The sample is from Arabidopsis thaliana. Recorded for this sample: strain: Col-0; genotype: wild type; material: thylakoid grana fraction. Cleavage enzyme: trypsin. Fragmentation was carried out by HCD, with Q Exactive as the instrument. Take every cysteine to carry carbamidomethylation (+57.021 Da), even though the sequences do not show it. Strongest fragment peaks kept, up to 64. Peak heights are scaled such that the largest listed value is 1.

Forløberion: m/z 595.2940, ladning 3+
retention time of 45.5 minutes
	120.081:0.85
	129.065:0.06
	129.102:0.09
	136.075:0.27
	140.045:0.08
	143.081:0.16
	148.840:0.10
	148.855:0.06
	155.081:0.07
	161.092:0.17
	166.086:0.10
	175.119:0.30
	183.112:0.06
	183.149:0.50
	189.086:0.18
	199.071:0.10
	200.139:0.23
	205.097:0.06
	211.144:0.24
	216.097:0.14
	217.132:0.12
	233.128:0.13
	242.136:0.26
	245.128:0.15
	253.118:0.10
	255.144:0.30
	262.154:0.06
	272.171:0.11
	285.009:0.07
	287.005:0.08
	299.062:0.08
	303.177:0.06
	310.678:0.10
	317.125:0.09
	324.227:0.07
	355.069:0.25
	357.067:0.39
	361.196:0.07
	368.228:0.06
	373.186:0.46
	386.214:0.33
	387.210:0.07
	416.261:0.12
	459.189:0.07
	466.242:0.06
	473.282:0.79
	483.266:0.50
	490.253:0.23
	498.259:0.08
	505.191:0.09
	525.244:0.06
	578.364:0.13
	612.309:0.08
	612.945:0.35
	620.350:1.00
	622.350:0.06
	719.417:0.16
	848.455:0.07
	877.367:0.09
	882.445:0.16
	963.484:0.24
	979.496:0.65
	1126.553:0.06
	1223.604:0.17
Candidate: STPFQPYS[Formyl]EVFGIQR (weak, 45%); alternatively STPFQPYS[Formyl]EVFGLQR (weak, 45%)
Observed mass: 1782.860 Da
Matched peaks for the leading candidate: 120.081 -> Imm-F, 136.075 -> Imm-Y, 161.092 -> a2, 175.119 -> y1, 189.086 -> b2, 303.177 -> y2, 310.678 -> y5(2+), 373.186 -> internal-PFQ, 416.261 -> y3, 473.282 -> y4, 505.191 -> internal-PYS[Formyl]E, 612.309 -> y10(2+), 620.350 -> y5, 719.417 -> y6, 848.455 -> y7, 963.484 -> y8, 1126.553 -> y9, 1223.604 -> y10